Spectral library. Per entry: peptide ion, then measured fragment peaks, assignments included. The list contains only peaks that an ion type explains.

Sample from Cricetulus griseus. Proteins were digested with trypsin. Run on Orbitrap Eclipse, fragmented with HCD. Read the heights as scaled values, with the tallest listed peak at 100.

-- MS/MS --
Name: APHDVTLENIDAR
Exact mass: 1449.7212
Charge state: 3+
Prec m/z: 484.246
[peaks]
175.119/57.2 [y1]
187.144/15.9 [internal-TL-CO]
215.140/17.0 [internal-TL]
246.155/100.0 [y2]
253.092/31.1 [internal-HD]
361.180/67.8 [y3]
466.248/16.7 [y8++]
474.265/22.1 [y4]
571.286/16.8 [y5-NH3]
588.306/81.9 [y5]
603.284/33.2 [b11++]
621.296/38.2 [b6]
699.349/15.3 [y6-H2O]
700.322/31.9 [y6-NH3]
717.350/41.5 [y6]
734.375/21.4 [b7]
977.477/15.8 [b9]
Assignment confidence: 0.99

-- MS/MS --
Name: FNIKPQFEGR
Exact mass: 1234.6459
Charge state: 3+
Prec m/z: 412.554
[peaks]
175.118/5.9 [y1]
200.139/21.4 [internal-NI-CO]
226.118/5.5 [internal-PQ]
228.134/5.5 [internal-NI]
232.139/9.6 [y2]
245.091/5.3 [b2-NH3]
262.118/8.8 [b2]
358.671/4.2 [y6-NH3++]
361.181/6.7 [y3]
367.185/26.0 [y6++]
431.233/28.6 [y7++]
508.248/10.7 [y4]
536.284/10.9 [y9-NH3++]
544.795/12.0 [y9++]
619.284/5.8 [y5-NH3]
636.308/7.8 [y5]
733.360/100.0 [y6]
861.454/8.8 [y7]
Assignment confidence: 0.99

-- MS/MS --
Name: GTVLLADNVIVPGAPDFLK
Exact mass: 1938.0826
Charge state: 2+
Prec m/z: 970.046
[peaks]
201.124/5.3 [internal-TV]
240.133/13.7 [b3-H2O]
258.145/4.9 [b3]
314.209/4.4 [internal-TVL]
343.235/3.4 [a4]
371.228/10.9 [b4]
466.301/3.9 [b5-H2O]
484.311/3.7 [b5]
619.343/21.6 [y5]
767.398/4.5 [b8-NH3]
826.448/4.3 [y8-H2O]
844.454/100.0 [y8]
865.469/5.2 [b9-H2O]
866.465/9.5 [b9-NH3]
883.485/9.5 [b9]
943.520/23.2 [y9]
996.571/4.2 [b10]
1056.605/28.5 [y10]
1155.675/5.7 [y11]
1269.727/7.4 [y12]
1384.730/10.7 [y13]
1455.776/14.3 [y14]
1568.875/3.9 [y15]
Assignment confidence: 0.99

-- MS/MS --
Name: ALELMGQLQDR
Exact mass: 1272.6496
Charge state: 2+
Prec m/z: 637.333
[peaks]
157.133/71.9 [a2]
175.118/36.8 [y1]
185.128/59.2 [b2]
215.139/23.4 [internal-LE-CO]
243.134/17.3 [internal-LE]
314.170/50.2 [b3]
531.285/15.6 [y4]
659.346/13.9 [y5]
716.365/100.0 [y6]
847.406/91.1 [y7]
960.490/53.9 [y8]
1089.534/39.7 [y9]
Assignment confidence: 0.99

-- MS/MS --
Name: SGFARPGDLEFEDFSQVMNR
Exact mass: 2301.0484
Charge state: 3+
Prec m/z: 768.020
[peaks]
175.118/25.3 [y1]
274.117/25.2 [b3-H2O]
420.198/35.2 [y3]
515.748/24.9 [b10++]
519.266/84.3 [b5]
647.326/42.4 [y5]
734.355/72.7 [y6]
788.364/46.0 [b8]
881.425/26.2 [y7]
882.423/28.5 [y7 isotope]
996.451/59.7 [y8]
1030.487/100.0 [b10]
1125.504/26.9 [y9]
1177.557/30.6 [b11]
Assignment confidence: 0.99